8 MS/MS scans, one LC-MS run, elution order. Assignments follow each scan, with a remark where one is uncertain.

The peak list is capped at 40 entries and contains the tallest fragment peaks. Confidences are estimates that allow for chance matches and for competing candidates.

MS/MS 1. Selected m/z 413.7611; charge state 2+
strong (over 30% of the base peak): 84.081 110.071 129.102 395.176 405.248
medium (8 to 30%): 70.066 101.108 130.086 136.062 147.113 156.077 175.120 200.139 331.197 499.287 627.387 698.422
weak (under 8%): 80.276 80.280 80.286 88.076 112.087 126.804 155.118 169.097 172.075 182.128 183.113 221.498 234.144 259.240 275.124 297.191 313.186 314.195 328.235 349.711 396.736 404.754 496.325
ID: KAKPAPSK (99%)
Share of listed intensity explained: 71% | Bond coverage: 6 of 7 | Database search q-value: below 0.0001
Peak identities: 147.113 y1; 234.144 y2; 331.197 y3; 499.287 y5; 627.387 y6; 314.195 y6 2+; 698.422 y7; 349.711 y7 2+; 200.139 b2; 328.235 b3; 496.325 b5; 297.191 b6 2+; 129.102 y1-H2O; 130.086 y1-NH3; 313.186 y3-H2O; 182.128 b2-H2O; 183.113 b2-NH3; 101.108 a1; 404.754 prec-H2O 2+; 405.248 prec-NH3 2+; 70.066 immonium P; 84.081 immonium K-NH3

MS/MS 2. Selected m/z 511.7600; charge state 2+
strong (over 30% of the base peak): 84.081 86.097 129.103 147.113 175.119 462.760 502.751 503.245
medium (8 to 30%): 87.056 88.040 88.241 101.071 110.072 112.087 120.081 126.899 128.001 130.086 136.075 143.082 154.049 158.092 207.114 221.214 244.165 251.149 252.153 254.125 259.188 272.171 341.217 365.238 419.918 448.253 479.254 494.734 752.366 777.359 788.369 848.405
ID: NRSFSNAAR (90%)
Share of listed intensity explained: 38% | Bond coverage: 3 of 8 | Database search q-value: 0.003
Peak identities: 175.119 y1; 752.366 y7; 777.359 b7; 848.405 b8; 158.092 y1-NH3; 254.125 b2-NH3; 87.056 a1; 502.751 prec-H2O 2+; 503.245 prec-NH3 2+; 112.087 immonium R-NH3; 120.081 immonium F

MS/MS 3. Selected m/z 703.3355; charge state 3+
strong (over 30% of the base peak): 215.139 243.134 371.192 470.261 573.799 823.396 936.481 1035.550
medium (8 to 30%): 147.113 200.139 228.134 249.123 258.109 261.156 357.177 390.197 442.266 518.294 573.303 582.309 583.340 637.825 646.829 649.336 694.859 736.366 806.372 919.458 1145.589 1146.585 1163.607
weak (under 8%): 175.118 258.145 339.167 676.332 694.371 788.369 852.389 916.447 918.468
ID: FEKEFTDHQETQAELQK (60%); anything else (40%)
Peak identities: 147.113 y1; 852.389 y14 2+; 916.447 y15 2+; 258.145 y2-NH3; 249.123 a2
Another precursor seems to contribute: LEQVLSSMKENK, charge 2, m/z 703.37; its peaks: 243.134 b2; 261.156 y2; 371.192 b3; 390.197 y3; 470.261 b4; 518.294 y4; 649.336 y5; 736.366 y6; 823.396 y7; 936.481 y8; 1035.550 y9; 1145.589 b10; 1163.607 y10

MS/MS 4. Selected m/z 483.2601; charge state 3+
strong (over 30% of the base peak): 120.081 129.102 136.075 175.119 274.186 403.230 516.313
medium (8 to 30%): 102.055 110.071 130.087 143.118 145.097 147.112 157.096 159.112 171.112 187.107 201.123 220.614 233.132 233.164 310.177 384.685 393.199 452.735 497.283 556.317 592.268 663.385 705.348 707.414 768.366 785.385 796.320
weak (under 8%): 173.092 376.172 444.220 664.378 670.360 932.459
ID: KRVGDNDFLEVR (99%)
Share of listed intensity explained: 63% | Bond coverage: 7 of 11 | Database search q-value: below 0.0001
Peak identities: 175.119 y1; 274.186 y2; 403.230 y3; 516.313 y4; 663.385 y5; 556.317 b5; 670.360 b6; 785.385 b7; 393.199 b7 2+; 932.459 b8; 768.366 b7-NH3; 384.685 b7-NH3 2+; 129.102 internal VG-CO; 157.096 internal VG; 102.055 immonium E; 120.081 immonium F

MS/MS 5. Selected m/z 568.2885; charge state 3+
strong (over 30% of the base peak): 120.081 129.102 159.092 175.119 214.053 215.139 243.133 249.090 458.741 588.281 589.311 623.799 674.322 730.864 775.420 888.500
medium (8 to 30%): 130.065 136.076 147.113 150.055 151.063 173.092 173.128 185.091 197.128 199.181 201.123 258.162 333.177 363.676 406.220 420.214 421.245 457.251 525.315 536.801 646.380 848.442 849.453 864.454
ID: ELLTAGSDGRGGIWDR (90%)
Share of listed intensity explained: 43% | Bond coverage: 7 of 15 | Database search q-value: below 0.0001
Peak identities: 175.119 y1; 589.311 y4; 458.741 y8 2+; 588.281 y11 2+; 623.799 y12 2+; 674.322 y13 2+; 730.864 y14 2+; 243.133 b2; 215.139 a2; 173.092 internal TA; 159.092 immonium W
Another precursor seems to contribute: TM(+15.99)LESLIADK, charge 2, m/z 568.80; its peaks: 147.113 y1; 249.090 b2; 333.177 y3; 646.380 y6; 775.420 y7; 888.500 y8

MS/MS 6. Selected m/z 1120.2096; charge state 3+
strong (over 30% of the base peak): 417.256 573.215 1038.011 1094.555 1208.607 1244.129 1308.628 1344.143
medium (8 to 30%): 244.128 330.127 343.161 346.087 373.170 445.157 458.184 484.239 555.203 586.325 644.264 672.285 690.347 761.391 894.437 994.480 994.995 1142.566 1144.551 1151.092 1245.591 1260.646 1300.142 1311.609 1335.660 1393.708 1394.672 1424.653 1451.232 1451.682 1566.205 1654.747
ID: GAVDDDVAEADIISTVEFNHSGELLATGDKGGR (99%)
Share of listed intensity explained: 68% | Bond coverage: 16 of 32 | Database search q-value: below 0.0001
Peak identities: 417.256 y4; 690.347 y7; 761.391 y8; 1260.646 y13; 894.437 y17 2+; 994.480 y19 2+; 1038.011 y20 2+; 1094.555 y21 2+; 1151.092 y22 2+; 1208.607 y23 2+; 1244.129 y24 2+; 1308.628 y25 2+; 1393.708 y27 2+; 1451.232 y28 2+; 343.161 b4; 458.184 b5; 573.215 b6; 672.285 b7; 1142.566 y22-NH3 2+; 1300.142 y25-NH3 2+; 1335.660 y26-NH3 2+; 555.203 b6-H2O; 244.128 internal DK; 330.127 internal VDD; 346.087 internal DDD; 445.157 internal VDDD

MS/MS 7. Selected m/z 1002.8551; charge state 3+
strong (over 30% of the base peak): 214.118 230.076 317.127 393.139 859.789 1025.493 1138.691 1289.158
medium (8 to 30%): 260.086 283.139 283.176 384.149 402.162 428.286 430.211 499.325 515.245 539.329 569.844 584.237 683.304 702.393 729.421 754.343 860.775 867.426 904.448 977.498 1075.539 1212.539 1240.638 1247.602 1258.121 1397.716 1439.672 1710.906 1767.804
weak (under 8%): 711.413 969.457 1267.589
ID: NVCLPPEMEVALTEDQVPALKTEAPLAK (90%)
Share of listed intensity explained: 49% | Bond coverage: 9 of 27 | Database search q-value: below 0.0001
Peak identities: 428.286 y4; 499.325 y5; 729.421 y7; 1138.691 y11; 569.844 y11 2+; 1710.906 y16; 1240.638 y23 2+; 1289.158 y24 2+; 214.118 b2; 317.127 b3; 430.211 b4; 711.413 y7-H2O; 584.237 internal PPEME; 683.304 internal PPEMEV

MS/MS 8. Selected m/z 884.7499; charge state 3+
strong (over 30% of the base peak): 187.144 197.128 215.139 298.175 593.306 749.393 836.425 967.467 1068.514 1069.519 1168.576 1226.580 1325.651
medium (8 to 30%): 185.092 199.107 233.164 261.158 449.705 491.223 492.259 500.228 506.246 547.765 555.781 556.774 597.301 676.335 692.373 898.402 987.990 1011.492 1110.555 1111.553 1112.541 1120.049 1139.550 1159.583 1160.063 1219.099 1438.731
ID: FLEYSISDEITKAVEDDFVEM(+15.99)R (45%); HGTTHGQTADTTRHGHSGHGQSTQR (15%); anything else (40%)
Peak identities under the best match: 261.158 b2; 898.402 y15-NH3 2+; 233.164 a2
Another precursor seems to contribute: LTTPTYGDLNHLVSATMSGVTTCLR, charge 3, m/z 884.44; its peaks: 215.139 b2; 492.259 y4; 593.306 y5; 692.373 y6; 749.393 y7; 836.425 y8; 967.467 y9; 1068.514 y10; 1139.550 y11; 1226.580 y12; 1325.651 y13; 1438.731 y14

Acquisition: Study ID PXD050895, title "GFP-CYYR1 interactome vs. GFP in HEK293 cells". This one is from Homo sapiens. The sample: strain: HEK293; material: cell lysate; extract: GFP-Trap affinity pull-down. The proteins were cleaved with trypsin. Tandem mass spectra were obtained on Q Exactive HF-X by means of HCD fragmentation.